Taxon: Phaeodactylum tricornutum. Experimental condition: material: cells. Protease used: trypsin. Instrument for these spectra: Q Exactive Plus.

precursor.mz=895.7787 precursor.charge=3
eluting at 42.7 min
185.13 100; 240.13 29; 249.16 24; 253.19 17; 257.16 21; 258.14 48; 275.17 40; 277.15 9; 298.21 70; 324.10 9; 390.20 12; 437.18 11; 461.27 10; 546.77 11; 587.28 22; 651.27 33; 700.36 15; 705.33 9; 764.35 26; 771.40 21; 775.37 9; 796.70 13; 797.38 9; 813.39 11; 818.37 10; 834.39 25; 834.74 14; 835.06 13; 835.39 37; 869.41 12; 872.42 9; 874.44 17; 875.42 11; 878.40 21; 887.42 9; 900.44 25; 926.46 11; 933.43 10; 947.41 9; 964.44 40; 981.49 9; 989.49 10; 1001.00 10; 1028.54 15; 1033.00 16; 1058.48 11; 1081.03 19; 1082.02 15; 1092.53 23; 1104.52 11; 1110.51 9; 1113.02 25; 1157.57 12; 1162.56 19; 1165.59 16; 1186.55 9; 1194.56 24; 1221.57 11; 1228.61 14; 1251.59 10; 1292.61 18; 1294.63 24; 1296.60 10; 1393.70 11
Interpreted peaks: 275.17 (y2 +QK), 390.20 (y3 +D), 651.27 (y5 +NM(ox)), 764.35 (y6 +I), 835.39 (y7 +A), 964.44 (y8 +E), 1092.53 (y9 +K), 546.77 (y9++), 1221.57 (y10 +E), 1292.61 (y11 +A), 818.37 (y14++ +DEV), 989.49 (y17++ +TKL), 1033.00 (y18++ +S), 1113.02 (y19++ +C(cam)), 1194.56 (y20++ +Y), 796.70 (y20+++), 834.39 (y21+++ +L), 185.13 (b2 +AL), 298.21 (b3 +L), 461.27 (b4 +Y), 1165.59 (b10), 1294.63 (b11 +E), 1393.70 (b12 +V), 797.38 (b14++ +AE), 257.16 (y2-H2O), 258.14 (y2-NH3), 587.28 (y5-CH4SO), 771.40 (y7-CH4SO), 900.44 (y8-CH4SO), 947.41 (y8-NH3), 1028.54 (y9-CH4SO), 1157.57 (y10-CH4SO), 1228.61 (y11-CH4SO), 1001.00 (y18-CH4SO++), 1104.52 (y19-NH3++), 874.44 (parent-CH4SO+++), 249.16 (int(LY-CO)), 277.15 (int(LY)), 324.10 (int(YC(cam))), 437.18 (int(LYC(cam)))
Likeliest peptide: ALLYC(cam)STKLDEVAEKEAINM(ox)DQK (firm)
PTMs: carbamidomethylation on C5 and oxidation on M20 | Elemental formula: C114H189N29O41S2 | Calculated monoisotopic mass: 2684.3037 Da | Error: +3.9 ppm | Share of listed intensity explained: 74% | Source protein: Mitochondria-targeted chaperonin (CPN60_1, B7FQ72) | Species: Phaeodactylum tricornutum | Measured neutral mass: 2684.314 Da